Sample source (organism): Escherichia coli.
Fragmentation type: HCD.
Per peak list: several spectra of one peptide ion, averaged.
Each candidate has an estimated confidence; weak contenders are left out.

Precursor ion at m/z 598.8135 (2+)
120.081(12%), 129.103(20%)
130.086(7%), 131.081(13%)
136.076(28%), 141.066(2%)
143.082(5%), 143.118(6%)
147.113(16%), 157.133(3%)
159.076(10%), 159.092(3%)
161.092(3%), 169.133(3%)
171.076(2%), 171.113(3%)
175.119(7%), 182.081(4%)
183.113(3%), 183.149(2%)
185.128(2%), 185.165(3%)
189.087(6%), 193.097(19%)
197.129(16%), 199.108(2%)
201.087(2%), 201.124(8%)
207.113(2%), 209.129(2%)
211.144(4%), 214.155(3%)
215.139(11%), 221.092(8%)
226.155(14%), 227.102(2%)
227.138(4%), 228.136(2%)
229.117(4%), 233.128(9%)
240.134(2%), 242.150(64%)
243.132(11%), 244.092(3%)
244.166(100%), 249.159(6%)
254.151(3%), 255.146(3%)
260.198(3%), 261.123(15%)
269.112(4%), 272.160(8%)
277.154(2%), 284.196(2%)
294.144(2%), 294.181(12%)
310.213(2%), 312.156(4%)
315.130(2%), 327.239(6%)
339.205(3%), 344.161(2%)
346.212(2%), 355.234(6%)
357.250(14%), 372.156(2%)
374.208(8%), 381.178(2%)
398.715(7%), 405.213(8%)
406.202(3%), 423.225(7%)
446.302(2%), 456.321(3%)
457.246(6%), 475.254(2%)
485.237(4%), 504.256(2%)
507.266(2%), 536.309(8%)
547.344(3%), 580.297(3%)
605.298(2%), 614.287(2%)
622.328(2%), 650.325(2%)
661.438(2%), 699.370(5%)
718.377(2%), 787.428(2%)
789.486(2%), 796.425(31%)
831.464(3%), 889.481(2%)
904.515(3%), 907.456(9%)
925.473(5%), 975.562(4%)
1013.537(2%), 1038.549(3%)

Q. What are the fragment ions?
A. 120.08 Imm-F, 129.10 y1-H2O, 130.09 y1-NH3, 131.08 a2, 136.08 Imm-Y, 141.07 b2-H2O, 147.11 y1, 157.13 int(AI-CO), 159.08 b2, 185.13 int(AI), 199.11 int(EP-CO), 215.14 int(IE-CO), 227.10 int(EP), 233.13 int(PY-CO), 243.13 int(IE), 244.17 a3, 254.15 b3-H2O, 261.12 int(PY), 272.16 b3, 277.15 y2-NH3, 294.18 y2, 374.21 int(PYI), 398.72 y6++, 405.21 y3-H2O, 406.20 y3-NH3, 423.23 y3, 536.31 y4, 650.33 int(PYIEF), 699.37 y5, 796.43 y6, 907.46 y7-H2O, 925.47 y7, 1038.55 y8

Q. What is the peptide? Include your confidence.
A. {"SAIEPYIEFK": "firm"}

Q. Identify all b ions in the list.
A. b2 and b3.

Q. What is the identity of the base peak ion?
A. The identity of the m/z 244.166 peak is a3: the first 3 residues (SAI), charge 1+, minus CO.